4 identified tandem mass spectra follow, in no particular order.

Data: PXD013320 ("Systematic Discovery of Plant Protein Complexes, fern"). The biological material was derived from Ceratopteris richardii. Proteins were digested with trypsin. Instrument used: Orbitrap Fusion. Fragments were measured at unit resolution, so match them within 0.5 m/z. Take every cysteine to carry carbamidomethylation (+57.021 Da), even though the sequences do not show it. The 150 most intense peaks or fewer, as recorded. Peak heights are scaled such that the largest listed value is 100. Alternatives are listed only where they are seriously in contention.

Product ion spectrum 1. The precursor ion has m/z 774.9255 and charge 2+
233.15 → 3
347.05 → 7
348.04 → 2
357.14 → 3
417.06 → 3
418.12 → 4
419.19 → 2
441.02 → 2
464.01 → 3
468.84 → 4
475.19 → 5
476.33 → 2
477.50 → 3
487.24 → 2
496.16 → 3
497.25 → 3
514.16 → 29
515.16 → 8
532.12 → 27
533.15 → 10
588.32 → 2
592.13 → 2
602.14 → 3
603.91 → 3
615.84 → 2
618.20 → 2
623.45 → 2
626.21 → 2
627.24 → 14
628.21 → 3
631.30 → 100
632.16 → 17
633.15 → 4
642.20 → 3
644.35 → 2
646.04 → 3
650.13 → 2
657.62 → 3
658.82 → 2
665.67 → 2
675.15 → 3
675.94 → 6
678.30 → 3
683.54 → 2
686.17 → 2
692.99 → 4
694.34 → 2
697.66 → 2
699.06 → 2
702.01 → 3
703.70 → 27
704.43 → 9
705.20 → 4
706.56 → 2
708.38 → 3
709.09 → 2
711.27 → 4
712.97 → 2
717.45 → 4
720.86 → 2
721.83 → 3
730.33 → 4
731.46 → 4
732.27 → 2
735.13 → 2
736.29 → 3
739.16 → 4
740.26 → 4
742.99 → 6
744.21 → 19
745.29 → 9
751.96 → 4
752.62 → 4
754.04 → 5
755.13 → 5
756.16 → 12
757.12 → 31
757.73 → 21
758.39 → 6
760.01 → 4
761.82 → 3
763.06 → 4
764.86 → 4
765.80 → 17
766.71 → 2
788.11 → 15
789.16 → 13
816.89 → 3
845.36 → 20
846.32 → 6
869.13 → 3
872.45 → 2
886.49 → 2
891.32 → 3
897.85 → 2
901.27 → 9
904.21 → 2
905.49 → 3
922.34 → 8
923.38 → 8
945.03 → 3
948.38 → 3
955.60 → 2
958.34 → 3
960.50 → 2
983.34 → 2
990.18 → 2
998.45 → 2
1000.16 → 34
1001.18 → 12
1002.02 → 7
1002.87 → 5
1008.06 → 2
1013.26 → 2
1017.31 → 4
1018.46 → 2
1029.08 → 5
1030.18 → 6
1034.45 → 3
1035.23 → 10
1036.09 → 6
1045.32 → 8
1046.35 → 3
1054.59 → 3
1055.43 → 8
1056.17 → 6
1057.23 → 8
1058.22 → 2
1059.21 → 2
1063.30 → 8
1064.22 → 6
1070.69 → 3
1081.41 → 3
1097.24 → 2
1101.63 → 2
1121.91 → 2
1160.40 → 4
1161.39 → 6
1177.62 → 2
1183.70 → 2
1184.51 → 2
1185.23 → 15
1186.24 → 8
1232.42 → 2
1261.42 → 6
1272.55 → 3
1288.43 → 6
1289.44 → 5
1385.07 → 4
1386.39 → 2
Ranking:
1. FIGADSLAFLPLER [secure]
Formula: C73H113N17O20 | Monoisotopic mass: 1547.8348 Da | Explained intensity: 13%
Labelled peaks:
  233.15 a2
  417.06 y3
  496.16 y4-H2O
  514.16 y4
  515.16 y4 13C
  627.24 y5
  628.21 y5 13C
  704.43 b7
  765.80 p-H2O^2
  845.36 y7
  846.32 y7 13C
  922.34 b9

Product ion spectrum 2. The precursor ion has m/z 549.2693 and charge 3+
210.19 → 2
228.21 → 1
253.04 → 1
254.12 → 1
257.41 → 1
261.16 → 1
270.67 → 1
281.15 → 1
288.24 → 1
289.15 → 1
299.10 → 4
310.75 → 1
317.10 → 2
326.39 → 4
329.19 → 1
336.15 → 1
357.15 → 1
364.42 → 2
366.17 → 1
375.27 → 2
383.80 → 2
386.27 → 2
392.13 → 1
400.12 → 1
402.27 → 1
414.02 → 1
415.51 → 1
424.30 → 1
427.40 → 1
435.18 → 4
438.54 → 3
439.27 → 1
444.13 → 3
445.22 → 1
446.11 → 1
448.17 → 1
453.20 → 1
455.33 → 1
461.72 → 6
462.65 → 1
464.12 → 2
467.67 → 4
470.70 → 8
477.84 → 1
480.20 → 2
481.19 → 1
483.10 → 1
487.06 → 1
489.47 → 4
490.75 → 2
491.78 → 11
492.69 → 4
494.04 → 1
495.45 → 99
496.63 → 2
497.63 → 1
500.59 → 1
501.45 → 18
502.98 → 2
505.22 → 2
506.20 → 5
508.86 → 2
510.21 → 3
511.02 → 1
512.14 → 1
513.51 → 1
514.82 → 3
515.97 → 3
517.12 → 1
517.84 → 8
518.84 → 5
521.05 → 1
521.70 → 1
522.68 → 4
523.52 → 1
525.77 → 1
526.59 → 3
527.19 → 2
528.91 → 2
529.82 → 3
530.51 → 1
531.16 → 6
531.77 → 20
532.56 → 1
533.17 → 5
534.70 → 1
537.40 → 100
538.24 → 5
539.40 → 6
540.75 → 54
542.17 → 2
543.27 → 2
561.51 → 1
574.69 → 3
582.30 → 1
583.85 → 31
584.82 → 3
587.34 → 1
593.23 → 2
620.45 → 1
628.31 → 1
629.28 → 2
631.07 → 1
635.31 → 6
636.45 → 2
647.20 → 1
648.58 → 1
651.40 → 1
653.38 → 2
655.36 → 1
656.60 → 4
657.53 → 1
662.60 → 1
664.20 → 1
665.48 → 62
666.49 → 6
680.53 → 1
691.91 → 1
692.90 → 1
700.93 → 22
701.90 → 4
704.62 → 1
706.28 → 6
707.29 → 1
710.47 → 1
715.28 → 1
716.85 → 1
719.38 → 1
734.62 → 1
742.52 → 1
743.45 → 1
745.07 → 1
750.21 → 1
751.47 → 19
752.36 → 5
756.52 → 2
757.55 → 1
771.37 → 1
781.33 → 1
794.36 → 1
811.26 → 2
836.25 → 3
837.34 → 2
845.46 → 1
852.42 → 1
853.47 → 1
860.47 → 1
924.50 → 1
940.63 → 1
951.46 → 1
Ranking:
1. GSTAYALSEDHKPNR [secure]
Formula: C69H108N22O25 | Monoisotopic mass: 1644.7856 Da | Explained intensity: 38%
Labelled peaks:
  317.10 b4
  386.27 y3
  491.78 y8^2
  495.45 y13-H2O^3
  501.45 y13^3
  583.85 y10^2
  665.48 y11^2
  700.93 y12^2
  751.47 y13^2 or b8

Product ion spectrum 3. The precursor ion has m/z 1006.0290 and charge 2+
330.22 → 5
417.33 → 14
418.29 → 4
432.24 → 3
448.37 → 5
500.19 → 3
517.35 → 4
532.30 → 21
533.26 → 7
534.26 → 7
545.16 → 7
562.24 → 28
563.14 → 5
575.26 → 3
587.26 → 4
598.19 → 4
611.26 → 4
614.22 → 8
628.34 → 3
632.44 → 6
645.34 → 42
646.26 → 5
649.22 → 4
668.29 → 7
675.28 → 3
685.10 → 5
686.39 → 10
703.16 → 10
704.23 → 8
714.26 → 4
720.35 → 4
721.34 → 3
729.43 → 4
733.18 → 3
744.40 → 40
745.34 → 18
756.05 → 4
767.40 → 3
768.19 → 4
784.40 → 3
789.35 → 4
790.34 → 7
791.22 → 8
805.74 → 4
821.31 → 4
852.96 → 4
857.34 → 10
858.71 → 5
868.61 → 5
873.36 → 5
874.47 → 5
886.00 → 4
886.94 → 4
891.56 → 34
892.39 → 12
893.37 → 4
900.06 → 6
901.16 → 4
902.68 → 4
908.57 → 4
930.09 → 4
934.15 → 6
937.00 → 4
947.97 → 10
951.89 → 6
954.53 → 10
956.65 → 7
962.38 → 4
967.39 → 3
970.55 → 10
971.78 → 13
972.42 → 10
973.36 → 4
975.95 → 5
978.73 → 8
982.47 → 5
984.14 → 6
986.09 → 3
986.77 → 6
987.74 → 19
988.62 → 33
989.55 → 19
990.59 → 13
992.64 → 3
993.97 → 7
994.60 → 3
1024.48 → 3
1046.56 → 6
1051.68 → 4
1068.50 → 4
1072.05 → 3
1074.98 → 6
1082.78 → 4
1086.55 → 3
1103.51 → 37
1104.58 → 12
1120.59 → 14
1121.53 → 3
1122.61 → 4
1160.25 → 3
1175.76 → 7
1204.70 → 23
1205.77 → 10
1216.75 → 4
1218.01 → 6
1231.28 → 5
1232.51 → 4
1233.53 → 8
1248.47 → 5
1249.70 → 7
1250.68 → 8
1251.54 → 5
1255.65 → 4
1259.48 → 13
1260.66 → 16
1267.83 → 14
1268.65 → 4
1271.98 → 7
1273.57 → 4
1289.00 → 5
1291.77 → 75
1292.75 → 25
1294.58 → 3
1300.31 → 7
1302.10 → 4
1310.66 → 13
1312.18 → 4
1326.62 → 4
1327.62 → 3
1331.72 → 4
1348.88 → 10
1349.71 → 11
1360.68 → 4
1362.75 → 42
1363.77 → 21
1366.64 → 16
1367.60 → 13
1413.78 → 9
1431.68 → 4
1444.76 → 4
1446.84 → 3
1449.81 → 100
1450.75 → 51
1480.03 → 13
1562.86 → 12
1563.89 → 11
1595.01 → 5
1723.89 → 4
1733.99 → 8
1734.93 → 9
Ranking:
1. NYGNISASTVLFVLDELR [secure]
Formula: C90H143N23O29 | Monoisotopic mass: 2010.0422 Da | Explained intensity: 54%
Labelled peaks:
  417.33 y3
  418.29 y3 13C
  432.24 b4-NH3
  532.30 y4
  533.26 y4 13C
  534.26 a5
  545.16 b5-NH3
  562.24 b5
  563.14 b5 13C
  628.34 y5-NH3
  645.34 y5
  646.26 y5 13C
  649.22 b6
  720.35 b7
  744.40 y6
  745.34 y6 13C
  789.35 b8-H2O
  790.34 b8-NH3
  874.47 y7-NH3
  891.56 y7
  892.39 y7 13C
  908.57 b9
  1103.51 y9 or b11-NH3
  1120.59 b11
  1121.53 b11 13C
  1204.70 y10
  1205.77 y10 13C
  1249.70 b12-H2O
  1250.68 b12-NH3
  1251.54 b12-NH3 13C
  1291.77 y11
  1292.75 y11 13C
  1349.71 b13-NH3
  1362.75 y12
  1363.77 y12 13C
  1366.64 b13
  1367.60 b13 13C
  1449.81 y13
  1450.75 y13 13C
  1562.86 y14
  1563.89 y14 13C
  1723.89 b16
  1733.99 y16
  1734.93 y16 13C

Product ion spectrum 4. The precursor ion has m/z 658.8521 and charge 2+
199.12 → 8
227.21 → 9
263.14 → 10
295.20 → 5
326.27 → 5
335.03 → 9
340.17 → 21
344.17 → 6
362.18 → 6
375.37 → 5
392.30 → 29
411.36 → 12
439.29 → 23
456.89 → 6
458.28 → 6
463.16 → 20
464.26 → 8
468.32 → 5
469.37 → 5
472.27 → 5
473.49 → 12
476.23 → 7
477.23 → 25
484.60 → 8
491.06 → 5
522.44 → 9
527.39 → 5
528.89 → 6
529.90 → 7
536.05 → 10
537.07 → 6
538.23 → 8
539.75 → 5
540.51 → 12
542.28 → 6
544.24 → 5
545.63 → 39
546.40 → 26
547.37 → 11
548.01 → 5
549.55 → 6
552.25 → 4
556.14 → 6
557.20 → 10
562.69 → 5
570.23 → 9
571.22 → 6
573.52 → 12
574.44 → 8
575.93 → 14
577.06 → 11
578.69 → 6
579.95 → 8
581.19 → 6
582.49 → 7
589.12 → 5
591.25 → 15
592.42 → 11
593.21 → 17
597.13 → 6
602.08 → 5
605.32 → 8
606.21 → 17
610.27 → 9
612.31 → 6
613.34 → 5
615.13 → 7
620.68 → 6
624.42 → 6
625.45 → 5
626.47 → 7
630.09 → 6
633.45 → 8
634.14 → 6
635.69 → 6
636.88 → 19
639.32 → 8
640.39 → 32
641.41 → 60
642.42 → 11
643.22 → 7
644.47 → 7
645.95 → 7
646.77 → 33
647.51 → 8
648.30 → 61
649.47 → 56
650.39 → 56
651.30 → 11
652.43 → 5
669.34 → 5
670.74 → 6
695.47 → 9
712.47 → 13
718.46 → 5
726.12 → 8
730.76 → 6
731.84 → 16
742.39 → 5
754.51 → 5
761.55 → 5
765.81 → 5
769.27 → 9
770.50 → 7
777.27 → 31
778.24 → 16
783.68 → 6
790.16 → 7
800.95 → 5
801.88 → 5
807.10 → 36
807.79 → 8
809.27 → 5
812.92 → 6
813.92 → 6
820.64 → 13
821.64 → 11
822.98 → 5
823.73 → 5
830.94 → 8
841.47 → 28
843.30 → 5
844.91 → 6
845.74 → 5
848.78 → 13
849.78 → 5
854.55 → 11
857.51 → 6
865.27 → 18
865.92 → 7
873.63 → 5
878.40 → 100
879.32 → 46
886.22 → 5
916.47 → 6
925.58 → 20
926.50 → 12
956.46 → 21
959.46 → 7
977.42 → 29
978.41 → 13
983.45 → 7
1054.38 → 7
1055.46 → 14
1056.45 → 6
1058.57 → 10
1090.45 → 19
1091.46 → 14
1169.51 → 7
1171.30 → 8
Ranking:
1. LLLVTEGQAGCR [secure]
Formula: C55H97N17O18S | Monoisotopic mass: 1315.6918 Da | Explained intensity: 30%
Labelled peaks:
  199.12 a2
  227.21 b2
  335.03 y2
  340.17 b3
  411.36 a4
  439.29 b4
  463.16 y4
  464.26 y4 13C
  545.63 y10^2
  591.25 y5
  648.30 y6
  669.34 b6
  777.27 y7
  778.24 y7 13C
  854.55 b8
  878.40 y8
  879.32 y8 13C
  925.58 b9
  926.50 b9 13C
  959.46 y9-H2O
  977.42 y9
  978.41 y9 13C
  1090.45 y10
  1091.46 y10 13C